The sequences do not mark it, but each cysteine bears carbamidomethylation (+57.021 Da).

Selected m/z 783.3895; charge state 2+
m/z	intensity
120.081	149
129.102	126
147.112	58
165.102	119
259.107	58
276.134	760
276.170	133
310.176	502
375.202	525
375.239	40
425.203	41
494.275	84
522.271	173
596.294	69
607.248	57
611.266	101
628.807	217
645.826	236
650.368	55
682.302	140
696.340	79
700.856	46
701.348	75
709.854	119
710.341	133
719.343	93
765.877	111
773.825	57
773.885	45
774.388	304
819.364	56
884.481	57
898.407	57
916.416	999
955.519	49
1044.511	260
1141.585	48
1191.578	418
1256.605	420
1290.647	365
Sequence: FQVFKPHAGEDYK (very high, 99%)
PTMs: none
Calculated mass: 1564.7674 Da
Intensity explained: 93%
Bond coverage: 11 of 12
Identified fragments: 916.42 [y8], 276.13 [b2], 375.20 [b3], 310.18 [y2], 1256.61 [b11], 1191.58 [y10], 1290.65 [y11], 774.39 [prec-H2O++], 1044.51 [y9], 645.83 [y11++], 628.81 [b11++], 522.27 [b4], 120.08 [imm(F)], 682.30 [y6], 710.34 [b12++], 276.17 [int. FK], 129.10 [y1-H2O], 709.85 [y12++], 611.27 [y5], 494.28 [a4], 701.35 [y12-NH3++], 596.29 [y10++], 147.11 [y1], 259.11 [b2-NH3], 898.41 [y8-H2O], 884.48 [b7], 607.25 [int. PHAGED], 819.36 [y7], 650.37 [b5], 955.52 [b8], 1141.59 [b10], 700.86 [y12-H2O++], 425.20 [y3], 375.24 [int. VFK]

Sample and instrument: Recorded for this sample: run type: standard. The method of fragmentation was HCD. Origin: chemical peptide synthesis.